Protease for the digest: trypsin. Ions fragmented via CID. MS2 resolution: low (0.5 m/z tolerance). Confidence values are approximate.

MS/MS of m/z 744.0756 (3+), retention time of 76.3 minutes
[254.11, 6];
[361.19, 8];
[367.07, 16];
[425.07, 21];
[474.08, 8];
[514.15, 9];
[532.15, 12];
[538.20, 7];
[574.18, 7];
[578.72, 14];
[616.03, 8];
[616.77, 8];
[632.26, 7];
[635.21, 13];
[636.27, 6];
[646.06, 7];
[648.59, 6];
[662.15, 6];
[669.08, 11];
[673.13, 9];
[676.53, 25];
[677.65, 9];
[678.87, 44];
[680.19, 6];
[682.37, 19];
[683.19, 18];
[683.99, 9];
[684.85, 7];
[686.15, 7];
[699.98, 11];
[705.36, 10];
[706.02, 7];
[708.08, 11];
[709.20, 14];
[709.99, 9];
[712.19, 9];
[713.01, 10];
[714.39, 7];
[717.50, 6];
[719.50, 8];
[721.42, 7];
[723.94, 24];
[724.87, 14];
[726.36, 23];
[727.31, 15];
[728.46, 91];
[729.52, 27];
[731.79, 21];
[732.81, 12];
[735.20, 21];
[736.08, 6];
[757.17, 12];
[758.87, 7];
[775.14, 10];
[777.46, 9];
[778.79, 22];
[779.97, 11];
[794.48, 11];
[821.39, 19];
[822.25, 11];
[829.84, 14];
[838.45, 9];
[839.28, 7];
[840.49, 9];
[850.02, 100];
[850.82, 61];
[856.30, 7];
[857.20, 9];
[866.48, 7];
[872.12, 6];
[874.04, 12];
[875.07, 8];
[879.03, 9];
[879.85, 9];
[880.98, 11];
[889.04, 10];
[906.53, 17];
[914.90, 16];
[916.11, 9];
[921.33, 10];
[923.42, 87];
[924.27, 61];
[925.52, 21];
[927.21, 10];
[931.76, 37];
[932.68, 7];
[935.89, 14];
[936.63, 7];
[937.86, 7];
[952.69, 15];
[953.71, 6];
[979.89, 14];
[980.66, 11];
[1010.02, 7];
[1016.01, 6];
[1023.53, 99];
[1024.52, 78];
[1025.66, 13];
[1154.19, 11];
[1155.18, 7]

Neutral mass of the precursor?
Taking the proton mass 1.00728 off the m/z and then multiplying by 3 gives 2229.205 Da.

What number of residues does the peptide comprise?
It contains 21 residues.

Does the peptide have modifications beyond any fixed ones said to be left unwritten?
No.

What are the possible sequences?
{"AISLFGSVVSLNDAIEDPVKR": "high"}

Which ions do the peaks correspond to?
254.11 → b3-H2O
532.15 → b5
578.72 → y10++
635.21 → y11++
676.53 → b7
677.65 → b7 M+1
678.87 → y12++
726.36 → y6-NH3
728.46 → y13++
821.39 → y15++
838.45 → y7-H2O
850.02 → y16++
866.48 → b17++
923.42 → y17++
979.89 → y18++
1023.53 → y19++